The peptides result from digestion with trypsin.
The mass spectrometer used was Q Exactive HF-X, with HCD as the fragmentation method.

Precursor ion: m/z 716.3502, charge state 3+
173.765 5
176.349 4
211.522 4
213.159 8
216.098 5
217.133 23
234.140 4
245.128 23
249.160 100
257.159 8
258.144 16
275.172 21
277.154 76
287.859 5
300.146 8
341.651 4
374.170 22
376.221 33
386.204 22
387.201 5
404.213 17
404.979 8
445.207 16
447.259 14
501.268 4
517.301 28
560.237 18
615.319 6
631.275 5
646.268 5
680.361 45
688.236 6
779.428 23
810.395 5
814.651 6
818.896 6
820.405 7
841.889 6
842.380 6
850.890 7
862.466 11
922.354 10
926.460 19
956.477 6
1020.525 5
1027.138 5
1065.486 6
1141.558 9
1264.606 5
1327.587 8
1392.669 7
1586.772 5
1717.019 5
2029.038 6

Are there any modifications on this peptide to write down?
Yes, modified as follows: oxidation on M12.

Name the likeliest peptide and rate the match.
YIVAPFEADSQM(ox)VYLEQK (prob. 99%)

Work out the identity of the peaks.
* 213.159 = IV internal
* 216.098 = SQ internal
* 217.133 = PF-CO internal
* 245.128 = PF internal
* 249.160 = a2
* 257.159 = y2-H2O
* 258.144 = y2-NH3
* 275.172 = y2
* 277.154 = b2
* 374.170 = PFE internal
* 376.221 = b3
* 386.204 = y3-H2O
* 404.213 = y3
* 445.207 = APFE internal
* 447.259 = b4
* 517.301 = y4
* 560.237 = PFEAD internal
* 680.361 = y5
* 779.428 = y6
* 818.896 = y14-CH4SO²⁺
* 841.889 = y14-H2O²⁺
* 842.380 = y14-NH3²⁺
* 850.890 = y14²⁺
* 862.466 = y7-CH4SO
* 926.460 = y7
* 1141.558 = y9
* 1392.669 = y12-CH4SO

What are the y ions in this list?
y2, y3, y4, y5, y6, y7, y9 and y14.

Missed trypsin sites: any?
There are none.